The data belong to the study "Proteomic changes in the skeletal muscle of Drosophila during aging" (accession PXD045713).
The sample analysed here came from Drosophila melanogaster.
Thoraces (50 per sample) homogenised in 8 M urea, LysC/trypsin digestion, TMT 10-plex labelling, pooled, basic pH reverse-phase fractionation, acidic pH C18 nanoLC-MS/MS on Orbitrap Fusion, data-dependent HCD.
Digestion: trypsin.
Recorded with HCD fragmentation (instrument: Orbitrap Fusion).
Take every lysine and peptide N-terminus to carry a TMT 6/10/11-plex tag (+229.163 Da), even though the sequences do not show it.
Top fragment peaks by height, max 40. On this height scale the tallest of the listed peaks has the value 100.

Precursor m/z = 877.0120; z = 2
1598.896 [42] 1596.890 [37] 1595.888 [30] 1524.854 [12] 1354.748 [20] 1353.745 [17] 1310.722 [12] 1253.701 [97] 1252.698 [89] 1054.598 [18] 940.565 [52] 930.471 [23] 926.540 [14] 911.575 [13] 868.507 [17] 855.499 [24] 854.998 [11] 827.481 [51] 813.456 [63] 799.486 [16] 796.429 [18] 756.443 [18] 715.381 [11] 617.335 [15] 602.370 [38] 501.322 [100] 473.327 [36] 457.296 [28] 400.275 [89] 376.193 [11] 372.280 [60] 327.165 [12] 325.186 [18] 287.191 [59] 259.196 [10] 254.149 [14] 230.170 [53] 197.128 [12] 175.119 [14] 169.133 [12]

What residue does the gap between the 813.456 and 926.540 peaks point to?
The gap comes to 113.084. The residue that fits is leucine or isoleucine (L/I), residue mass 113.084.

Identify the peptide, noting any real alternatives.
GLTPTGALPVGALSGGR, probability 99%

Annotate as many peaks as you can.
175.119 = y1, 376.193 = y4, 617.335 = y7, 813.456 = y9, 926.540 = y10, 1054.598 = y12, 1252.698 = y14, 1353.745 = y15, 287.191 = b1, 400.275 = b2, 501.322 = b3, 756.443 = b6, 827.481 = b7, 940.565 = b8, 796.429 = y9-NH3, 259.196 = a1, 372.280 = a2, 473.327 = a3, 799.486 = a7, 169.133 = int(PV-CO), 197.128 = int(PV), 254.149 = int(PVG), 325.186 = int(PVGA), 327.165 = int(PTGA), 230.170 = tag ion, 1253.701 = y14 isotope, 1354.748 = y15 isotope

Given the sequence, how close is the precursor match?
The deviation from the calculated m/z of 877.0121 is -0.1 ppm.